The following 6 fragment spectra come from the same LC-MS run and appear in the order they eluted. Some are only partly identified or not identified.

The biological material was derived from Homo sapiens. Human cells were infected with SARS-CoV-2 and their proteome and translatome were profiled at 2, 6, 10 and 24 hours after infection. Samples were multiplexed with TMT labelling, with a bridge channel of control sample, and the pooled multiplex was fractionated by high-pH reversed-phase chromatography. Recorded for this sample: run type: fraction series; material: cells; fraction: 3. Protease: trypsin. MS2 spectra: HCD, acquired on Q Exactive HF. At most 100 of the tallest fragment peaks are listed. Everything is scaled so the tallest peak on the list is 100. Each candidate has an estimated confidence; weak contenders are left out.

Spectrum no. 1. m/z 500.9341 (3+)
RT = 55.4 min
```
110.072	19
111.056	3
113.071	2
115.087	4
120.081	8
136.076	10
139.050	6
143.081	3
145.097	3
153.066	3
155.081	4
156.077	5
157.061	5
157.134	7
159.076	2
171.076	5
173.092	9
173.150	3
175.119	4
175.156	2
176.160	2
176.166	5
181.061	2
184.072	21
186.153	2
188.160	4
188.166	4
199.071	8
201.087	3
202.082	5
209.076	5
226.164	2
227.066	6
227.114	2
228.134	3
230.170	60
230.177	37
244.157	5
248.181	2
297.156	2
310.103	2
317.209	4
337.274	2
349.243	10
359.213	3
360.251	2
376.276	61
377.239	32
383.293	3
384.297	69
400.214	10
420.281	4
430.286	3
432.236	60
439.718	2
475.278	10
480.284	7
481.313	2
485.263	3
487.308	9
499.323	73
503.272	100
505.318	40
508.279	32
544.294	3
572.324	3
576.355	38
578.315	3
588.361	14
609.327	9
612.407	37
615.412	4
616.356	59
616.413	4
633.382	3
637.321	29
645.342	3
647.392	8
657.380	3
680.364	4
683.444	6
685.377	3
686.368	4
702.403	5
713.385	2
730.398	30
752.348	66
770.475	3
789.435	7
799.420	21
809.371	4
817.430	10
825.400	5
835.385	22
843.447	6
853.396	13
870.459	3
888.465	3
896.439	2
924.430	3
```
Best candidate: [TMT6plex]-FMEDTAAEK[TMT6plex] as its M+1 isotope [almost certain]
Theoretical neutral mass: 1498.7743 Da; Cleavages seen: 8 of 8; Source protein: Aminoacylase-1 (ACY1, Q03154)
Peak identities: 120.081: immonium F | 230.170: intact tag | 244.157: y2-H2O++ | 349.243: a1 | 376.276: y1 | 377.239: b1 | 432.236: y6++ | 480.284: a2 | 487.308: y2-H2O | 505.318: y2 | 508.279: b2 | 576.355: y3 | 609.327: a3 | 637.321: b3 | 647.392: y4 | 752.348: b4 | 825.400: a5 | 835.385: b5-H2O | 853.396: b5 | 896.439: a6 | 924.430: b6

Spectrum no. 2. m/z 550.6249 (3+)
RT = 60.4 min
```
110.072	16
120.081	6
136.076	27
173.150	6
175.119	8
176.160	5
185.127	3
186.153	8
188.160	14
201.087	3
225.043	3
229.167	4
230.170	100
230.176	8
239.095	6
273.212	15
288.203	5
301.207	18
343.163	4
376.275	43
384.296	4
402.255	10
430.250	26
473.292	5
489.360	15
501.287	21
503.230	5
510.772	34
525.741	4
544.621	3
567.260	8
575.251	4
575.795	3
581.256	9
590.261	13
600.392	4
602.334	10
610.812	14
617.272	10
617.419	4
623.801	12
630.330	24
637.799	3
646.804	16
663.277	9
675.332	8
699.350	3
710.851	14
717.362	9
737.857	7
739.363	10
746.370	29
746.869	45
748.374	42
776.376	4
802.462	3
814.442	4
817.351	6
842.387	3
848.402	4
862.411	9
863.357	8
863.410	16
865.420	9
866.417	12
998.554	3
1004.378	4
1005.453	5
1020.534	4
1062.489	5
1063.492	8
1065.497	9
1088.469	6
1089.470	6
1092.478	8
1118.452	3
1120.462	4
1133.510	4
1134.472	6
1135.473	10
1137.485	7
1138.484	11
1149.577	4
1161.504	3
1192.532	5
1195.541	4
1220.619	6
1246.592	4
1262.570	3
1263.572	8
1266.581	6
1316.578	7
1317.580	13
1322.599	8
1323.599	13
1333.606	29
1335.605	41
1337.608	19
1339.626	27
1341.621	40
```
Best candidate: not identified

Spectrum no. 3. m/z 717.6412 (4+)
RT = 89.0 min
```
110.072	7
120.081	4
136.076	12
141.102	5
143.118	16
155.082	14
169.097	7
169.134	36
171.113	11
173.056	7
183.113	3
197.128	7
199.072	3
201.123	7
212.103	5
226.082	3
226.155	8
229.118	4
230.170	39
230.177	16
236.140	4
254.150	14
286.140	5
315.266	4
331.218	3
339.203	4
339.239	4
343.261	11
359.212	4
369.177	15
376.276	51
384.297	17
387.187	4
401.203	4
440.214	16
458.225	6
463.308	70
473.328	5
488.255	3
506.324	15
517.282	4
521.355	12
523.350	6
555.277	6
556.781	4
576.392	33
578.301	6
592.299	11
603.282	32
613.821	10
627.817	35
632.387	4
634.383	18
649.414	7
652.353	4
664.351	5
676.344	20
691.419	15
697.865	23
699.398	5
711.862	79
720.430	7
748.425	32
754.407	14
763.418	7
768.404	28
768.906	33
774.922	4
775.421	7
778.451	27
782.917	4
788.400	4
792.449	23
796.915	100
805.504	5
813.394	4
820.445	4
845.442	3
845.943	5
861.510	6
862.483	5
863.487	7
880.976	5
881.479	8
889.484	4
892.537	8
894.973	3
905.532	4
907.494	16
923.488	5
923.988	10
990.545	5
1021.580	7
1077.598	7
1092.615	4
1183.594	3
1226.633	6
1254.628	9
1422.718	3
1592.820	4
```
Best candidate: [TMT6plex]-EEDARPNAAAPALGPVGLESDLSK[TMT6plex] as its M+2 isotope [almost certain]
Theoretical neutral mass: 2864.5285 Da; Cleavages seen: 19 of 23; Source protein: Rho GTPase-activating protein 27 (ARHGAP27, Q6ZUM4)
Peak identities: 141.102: int AP-CO | 143.118: int LG-CO | 155.082: int GP | 169.097: int AP | 169.134: int PV-CO | 171.113: int LG | 183.113: int LS-H2O | 197.128: int PV | 201.123: int LS | 212.103: int PN | 229.118: int DL | 230.170: intact tag | 254.150: int GPV | 331.218: a1 | 339.203: int PALG | 359.212: b1 | 376.276: y1 | 387.187: int GLES | 463.308: y2 | 488.255: b2 | 556.781: b8++ | 576.392: y3 | 592.299: b9++ | 603.282: b3 | 627.817: b10++ | 676.344: b11++ | 691.419: y4 | 711.862: b12++ | 768.404: b13++ | 768.906: b13++ isotope | 778.451: y5 | 788.400: b14-NH3++ | 796.915: b14++ | 813.394: b5-NH3 | 845.442: b15++ | 845.943: b15++ isotope | 889.484: y6-H2O | 894.973: b16++ | 907.494: y6 | 923.488: b17++ | 923.988: b17++ isotope | 1077.598: y8 | 1183.594: b9 | 1226.633: a10 | 1254.628: b10 | 1422.718: b12 | 1592.820: b14

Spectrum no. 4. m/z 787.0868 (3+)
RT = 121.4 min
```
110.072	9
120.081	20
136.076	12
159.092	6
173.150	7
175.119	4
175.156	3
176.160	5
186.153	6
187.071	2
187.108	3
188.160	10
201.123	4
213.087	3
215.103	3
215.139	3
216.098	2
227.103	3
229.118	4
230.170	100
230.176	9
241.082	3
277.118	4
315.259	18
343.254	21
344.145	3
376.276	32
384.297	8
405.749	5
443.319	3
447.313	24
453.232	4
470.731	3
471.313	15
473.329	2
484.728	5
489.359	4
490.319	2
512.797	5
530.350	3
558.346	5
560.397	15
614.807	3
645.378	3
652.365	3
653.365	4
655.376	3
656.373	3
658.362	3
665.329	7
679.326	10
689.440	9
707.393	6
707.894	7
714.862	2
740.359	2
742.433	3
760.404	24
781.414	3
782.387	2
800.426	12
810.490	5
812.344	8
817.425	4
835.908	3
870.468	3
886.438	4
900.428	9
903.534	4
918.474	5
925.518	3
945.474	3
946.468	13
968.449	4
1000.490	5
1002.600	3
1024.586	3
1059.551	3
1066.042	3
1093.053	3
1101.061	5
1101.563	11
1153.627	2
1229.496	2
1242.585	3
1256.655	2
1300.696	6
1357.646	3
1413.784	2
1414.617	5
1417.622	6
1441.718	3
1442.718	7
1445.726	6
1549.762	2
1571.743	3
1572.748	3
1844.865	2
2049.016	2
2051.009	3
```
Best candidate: no confident match

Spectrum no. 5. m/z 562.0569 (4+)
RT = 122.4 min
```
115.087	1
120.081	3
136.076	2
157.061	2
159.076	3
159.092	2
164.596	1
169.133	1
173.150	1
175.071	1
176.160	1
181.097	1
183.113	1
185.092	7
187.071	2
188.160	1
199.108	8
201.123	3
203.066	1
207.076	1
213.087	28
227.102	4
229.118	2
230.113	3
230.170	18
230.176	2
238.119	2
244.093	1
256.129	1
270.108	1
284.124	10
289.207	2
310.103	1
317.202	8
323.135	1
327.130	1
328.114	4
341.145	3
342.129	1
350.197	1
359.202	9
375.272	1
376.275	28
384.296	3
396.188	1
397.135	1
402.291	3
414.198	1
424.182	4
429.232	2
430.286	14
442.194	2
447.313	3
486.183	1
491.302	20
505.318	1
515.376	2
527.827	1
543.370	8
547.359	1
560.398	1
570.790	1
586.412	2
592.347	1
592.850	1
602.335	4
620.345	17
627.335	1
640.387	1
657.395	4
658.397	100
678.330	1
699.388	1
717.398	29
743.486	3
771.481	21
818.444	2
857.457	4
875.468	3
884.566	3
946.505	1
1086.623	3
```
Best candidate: [TMT6plex]-SLLDIISDPDAGTPEDK[TMT6plex] as its M+1 isotope [almost certain]
Theoretical neutral mass: 2243.1939 Da; Cleavages seen: 14 of 16; Source protein: Sec1 family domain-containing protein 1 (SCFD1, Q8WVM8)
Peak identities: 159.076: int GT | 175.071: int SD-CO | 181.097: int TP-H2O | 183.113: int IS-H2O | 185.092: int DP-CO | 187.071: int DA | 199.108: int TP | 201.123: int IS | 203.066: int SD | 213.087: int DP | 227.102: int PE | 229.118: int LD | 230.113: int AGT | 230.170: intact tag | 238.119: int GTP-H2O | 244.093: int DAG | 256.129: int GTP | 284.124: int PDA | 289.207: a1 | 317.202: b1 | 328.114: int DPD | 341.145: int PDAG | 342.129: int PED | 350.197: y4-H2O++ | 359.202: y4++ | 376.275: y1 | 402.291: a2 | 429.232: y6-H2O++ | 430.286: b2 | 442.194: int PDAGT | 491.302: y2 | 515.376: a3 | 543.370: b3 | 570.790: y9-H2O++ | 602.335: y3-H2O | 620.345: y3 | 640.387: b4-H2O | 658.397: b4 | 699.388: y4-H2O | 717.398: y4 | 743.486: a5 | 771.481: b5 | 818.444: y5 | 857.457: y6-H2O | 875.468: y6 | 884.566: b6 | 946.505: y7 | 1086.623: b8

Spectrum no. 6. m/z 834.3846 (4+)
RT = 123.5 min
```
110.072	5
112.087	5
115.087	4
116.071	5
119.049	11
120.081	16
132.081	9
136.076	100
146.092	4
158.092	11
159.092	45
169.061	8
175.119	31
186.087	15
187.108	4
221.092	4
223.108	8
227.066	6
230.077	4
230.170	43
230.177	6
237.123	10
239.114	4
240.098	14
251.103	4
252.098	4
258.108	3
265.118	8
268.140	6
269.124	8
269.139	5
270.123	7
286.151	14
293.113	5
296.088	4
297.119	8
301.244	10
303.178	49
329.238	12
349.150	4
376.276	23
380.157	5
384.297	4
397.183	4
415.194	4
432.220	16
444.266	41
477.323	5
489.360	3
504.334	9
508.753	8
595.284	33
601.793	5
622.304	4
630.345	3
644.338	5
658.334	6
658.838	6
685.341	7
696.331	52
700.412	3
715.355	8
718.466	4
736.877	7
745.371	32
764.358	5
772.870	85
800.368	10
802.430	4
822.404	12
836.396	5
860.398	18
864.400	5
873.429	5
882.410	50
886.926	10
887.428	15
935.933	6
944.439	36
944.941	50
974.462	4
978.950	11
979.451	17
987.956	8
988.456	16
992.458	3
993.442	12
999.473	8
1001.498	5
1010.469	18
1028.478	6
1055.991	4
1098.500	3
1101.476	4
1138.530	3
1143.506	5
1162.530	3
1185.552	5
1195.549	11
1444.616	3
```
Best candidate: [TMT6plex]-VDWDDRWINDVEDSYGQQWTYEQR as its M+2 isotope [almost certain]
Theoretical neutral mass: 3331.5009 Da; Cleavages seen: 23 of 23; Source protein: Sodium/potassium-transporting ATPase subunit alpha-1 (ATP1A1, P05023)
Peak identities: 112.087: immonium R-NH3 | 136.076: immonium Y | 158.092: y1-NH3 | 159.092: immonium W | 175.119: y1 | 186.087: int GQ | 221.092: int YG | 223.108: int SY-CO | 230.077: int ND | 230.170: intact tag | 237.123: int TY-CO | 240.098: int EQ-H2O | 251.103: int SY | 258.108: int EQ | 265.118: int TY | 286.151: y2-NH3 | 293.113: int YE | 301.244: a1 | 303.178: y2 | 329.238: b1 | 349.150: int YGQ | 415.194: y3-NH3 | 432.220: y3 | 444.266: b2 | 508.753: b6++ | 595.284: y4 | 601.793: b7++ | 630.345: b3 | 658.334: b8++ | 658.838: b8++ isotope | 696.331: y5 | 715.355: b9++ | 745.371: b4 | 764.358: b10-NH3++ | 772.870: b10++ | 822.404: b11++ | 860.398: b5 | 864.400: y6-H2O | 882.410: y6 | 886.926: b12++ | 887.428: b12++ isotope | 935.933: b13-NH3++ | 944.439: b13++ | 944.941: b13++ isotope | 978.950: b14-H2O++ | 979.451: b14-H2O++ isotope | 987.956: b14++ | 988.456: b14++ isotope | 992.458: y7-H2O | 993.442: y7-NH3 | 999.473: b6-NH3 | 1010.469: y7 | 1138.530: y8 | 1185.552: b7-NH3 | 1195.549: y9